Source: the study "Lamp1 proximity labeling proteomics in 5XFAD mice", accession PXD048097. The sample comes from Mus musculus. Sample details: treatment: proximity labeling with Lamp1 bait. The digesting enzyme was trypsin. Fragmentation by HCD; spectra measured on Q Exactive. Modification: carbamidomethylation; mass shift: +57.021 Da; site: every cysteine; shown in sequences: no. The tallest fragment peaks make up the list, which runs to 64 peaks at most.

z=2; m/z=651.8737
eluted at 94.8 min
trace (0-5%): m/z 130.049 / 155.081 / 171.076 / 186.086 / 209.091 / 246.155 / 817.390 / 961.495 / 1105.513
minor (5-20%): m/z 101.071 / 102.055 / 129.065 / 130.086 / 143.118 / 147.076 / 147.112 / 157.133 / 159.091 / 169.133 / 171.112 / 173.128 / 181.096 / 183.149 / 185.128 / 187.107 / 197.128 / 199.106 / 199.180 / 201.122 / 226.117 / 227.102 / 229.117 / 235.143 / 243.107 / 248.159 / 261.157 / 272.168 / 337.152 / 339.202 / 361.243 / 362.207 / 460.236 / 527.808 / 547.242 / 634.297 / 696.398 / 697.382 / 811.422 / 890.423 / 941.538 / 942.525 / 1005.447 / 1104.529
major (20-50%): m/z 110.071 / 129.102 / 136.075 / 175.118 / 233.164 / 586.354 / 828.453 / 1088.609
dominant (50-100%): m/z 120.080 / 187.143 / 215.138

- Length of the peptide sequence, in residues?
  Length: 11 residues.

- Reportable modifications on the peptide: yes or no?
  The answer is no.

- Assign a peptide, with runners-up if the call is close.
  {"TIFINQPQLTK": "high"}

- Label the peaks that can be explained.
  Q immonium 101.071, F immonium 120.080, y1-H2O 129.102, y1-NH3 130.086, y1 147.112, a2 187.143, b2-H2O 197.128, b2 215.138, internal QP 226.117, internal IF-CO 233.164, internal NQ 243.107, y2 248.159, internal IF 261.157, internal PQL 339.202, y3 361.243, b3 362.207, y5 586.354, y6-H2O 696.398, y6-NH3 697.382, y7-NH3 811.422, y7 828.453, y8 941.538, y9 1088.609

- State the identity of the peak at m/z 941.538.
  The m/z 941.538 peak is y8, meaning the last 8 residues (INQPQLTK), charge 1+.

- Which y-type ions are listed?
  y1, y2, y3, y5, y7, y8 and y9.